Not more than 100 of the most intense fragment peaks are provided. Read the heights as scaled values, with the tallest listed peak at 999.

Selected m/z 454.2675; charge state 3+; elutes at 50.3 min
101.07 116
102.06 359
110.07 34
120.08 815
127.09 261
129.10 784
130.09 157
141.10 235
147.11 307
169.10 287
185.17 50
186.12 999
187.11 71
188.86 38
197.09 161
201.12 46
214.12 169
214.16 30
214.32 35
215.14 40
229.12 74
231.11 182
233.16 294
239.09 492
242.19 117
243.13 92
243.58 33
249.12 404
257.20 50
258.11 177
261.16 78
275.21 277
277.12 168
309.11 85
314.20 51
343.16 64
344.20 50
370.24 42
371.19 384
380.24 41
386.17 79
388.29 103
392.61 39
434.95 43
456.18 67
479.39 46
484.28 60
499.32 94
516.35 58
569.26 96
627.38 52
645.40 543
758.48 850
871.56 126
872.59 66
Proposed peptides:
#1 NVEFILEQLKK: 99%
Molecular formula: C63H105N15O18; Calculated mass: 1359.7762 Da; Bonds covered: 9 of 10; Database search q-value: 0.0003; Source protein: TldD/PmbA (TPE_2188, S5ZPV5); Residues: 9-19; Neutral mass: 1359.781 Da
Peaks accounted for: 186.12 [a2], 758.48 [y6], 120.08 [imm F], 129.10 [y1-H2O], 645.40 [y5], 249.12 [int EF-CO], 371.19 [int LEQ], 102.06 [imm E], 147.11 [y1], 233.16 [int FI-CO], 275.21 [y2], 258.11 [int EQ], 214.12 [b2], 277.12 [int EF], 197.09 [b2-NH3], 130.09 [y1-NH3], 871.56 [y7], 242.19 [int LK], 101.07 [imm Q], 388.29 [y3], 499.32 [y4-NH3], 243.13 [int LE], 261.16 [int FI], 229.12 [int VE], 343.16 [b3], 484.28 [int ILEQ], 516.35 [y4], 627.38 [y5-H2O], 257.20 [y2-H2O], 201.12 [int VE-CO], 370.24 [int QLK], 215.14 [int LE-CO]

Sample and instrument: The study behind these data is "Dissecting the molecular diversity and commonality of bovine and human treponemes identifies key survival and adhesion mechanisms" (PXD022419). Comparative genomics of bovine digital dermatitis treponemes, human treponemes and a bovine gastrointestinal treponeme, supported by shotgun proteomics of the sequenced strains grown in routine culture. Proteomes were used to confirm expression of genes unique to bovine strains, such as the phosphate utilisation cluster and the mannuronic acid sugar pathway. Experimental condition: organism: Treponema pedis; material: cell pellet. Protein digestion was performed with trypsin. Instrument used: Q Exactive.